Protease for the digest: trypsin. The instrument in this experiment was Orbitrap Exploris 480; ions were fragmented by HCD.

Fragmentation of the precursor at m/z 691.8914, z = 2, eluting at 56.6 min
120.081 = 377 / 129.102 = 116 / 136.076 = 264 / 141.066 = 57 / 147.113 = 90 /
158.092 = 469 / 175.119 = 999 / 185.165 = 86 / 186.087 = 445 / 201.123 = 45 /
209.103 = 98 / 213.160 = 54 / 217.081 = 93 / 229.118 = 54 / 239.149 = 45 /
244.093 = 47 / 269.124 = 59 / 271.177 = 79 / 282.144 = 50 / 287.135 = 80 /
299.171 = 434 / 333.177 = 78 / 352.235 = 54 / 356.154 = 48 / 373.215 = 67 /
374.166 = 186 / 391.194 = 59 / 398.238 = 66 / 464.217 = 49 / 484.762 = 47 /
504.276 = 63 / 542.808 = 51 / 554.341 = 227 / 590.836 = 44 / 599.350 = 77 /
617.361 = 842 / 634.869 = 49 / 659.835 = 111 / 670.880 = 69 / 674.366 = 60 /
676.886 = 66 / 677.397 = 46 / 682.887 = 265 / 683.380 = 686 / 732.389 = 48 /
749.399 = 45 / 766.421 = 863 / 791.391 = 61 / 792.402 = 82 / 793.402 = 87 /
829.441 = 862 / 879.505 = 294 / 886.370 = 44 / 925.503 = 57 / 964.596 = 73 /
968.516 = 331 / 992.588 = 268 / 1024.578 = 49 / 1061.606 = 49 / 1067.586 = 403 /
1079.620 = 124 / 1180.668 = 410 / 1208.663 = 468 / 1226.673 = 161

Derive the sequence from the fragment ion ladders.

Precursor: m/z 691.8914; charge: 2+; neutral mass: 1381.768 Da.

y-ion series, C-terminus onward, starting at 19.018 (water plus a proton):
y1 175.119: +156.101 = R
y3 391.194: +216.075 = a gap that could be D + T, or E + S
y4 504.276: +113.082 = L/I
y5 617.361: +113.085 = L/I
y6 732.389: +115.028 = D
y7 829.441: +97.052 = P
Step from the final y ion to the whole peptide (MH+): 553.33 = a gap, not read here

The b ions, taken from the N-terminus, build up from a proton (1.007):
b2 186.087: +185.080 = a gap that could be A + N, or G + Q
b3 299.171: +113.084 = L/I
b4 398.238: +99.067 = V
b5 554.341: +156.103 = R
b7 766.421: +212.080 = a gap that could be D + P
b8 879.505: +113.084 = L/I
b9 992.588: +113.083 = L/I
b10 1079.620: +87.032 = S
b11 1208.663: +129.043 = E
From the last b ion to the whole peptide (MH+ - H2O): 156.10 = R

Together the steps give {185.080}LVRPDLLSER, with each open stretch written as its mass. Leu and Ile weigh the same, so both are written L.

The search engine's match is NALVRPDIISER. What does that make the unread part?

The gap of 185.080 is NA, calculated 185.080.
Peptide mass: 1381.768 Da (calculated).

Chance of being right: 0.99
Fragment annotation:
mz,ion
158.092,a2+
175.119,y1+
185.165,int(LV-CO)
186.087,b2+
201.123,int(IS)
213.160,int(LV)
217.081,int(SE)
229.118,int(DI)
271.177,a3+
282.144,b3-NH3+
287.135,y2-NH3+
299.171,b3+
374.166,y3-NH3+
391.194,y3+
398.238,b4+
484.762,y8-NH3++
504.276,y4+
542.808,y9++
554.341,b5+
590.836,y10-NH3++
599.350,y10++
617.361,y5+
634.869,y11++
682.887,parent-H2O++
683.380,parent-NH3++
732.389,y6+
749.399,b7-NH3+
766.421,b7+
829.441,y7+
879.505,b8+
964.596,a9+
968.516,y8-NH3+
992.588,b9+
1061.606,b10-H2O+
1067.586,y9-NH3+
1079.620,b10+
1180.668,y10-NH3+
1208.663,b11+